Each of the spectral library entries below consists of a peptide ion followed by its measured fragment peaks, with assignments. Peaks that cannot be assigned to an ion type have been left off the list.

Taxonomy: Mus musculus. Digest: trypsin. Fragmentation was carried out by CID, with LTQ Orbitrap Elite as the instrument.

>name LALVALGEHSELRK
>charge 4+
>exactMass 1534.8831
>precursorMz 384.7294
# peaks
157.134=17.5 a(2)
185.129=21.1 b(2)
185.165=10.0 internal-LV-CO
208.653=3.2 y(3)^2
213.161=9.8 internal-LV
284.198=3.1 internal-ALV
298.214=4.3 b(3)
319.171=4.4 y(8)^3
338.699=1.7 y(12)^4
338.951=1.1 y(12)^4+i
355.234=3.3 internal-ALVA
356.866=14.5 y(9)^3
397.283=7.9 b(4)
413.568=16.0 y(11)^3
440.325=4.0 a(5)
449.743=3.3 y(7)^2
451.263=100.0 y(12)^3
468.320=26.2 b(5)
469.248=1.7 y(8)-H2O^2
474.942=21.1 y(13)^3
478.253=80.6 y(8)^2
534.795=26.2 y(9)^2
560.807=1.4 b(11)^2
561.308=2.1 y(10)-H2O^2
570.314=65.7 y(10)^2
619.849=13.6 y(11)^2
Confidence: 99%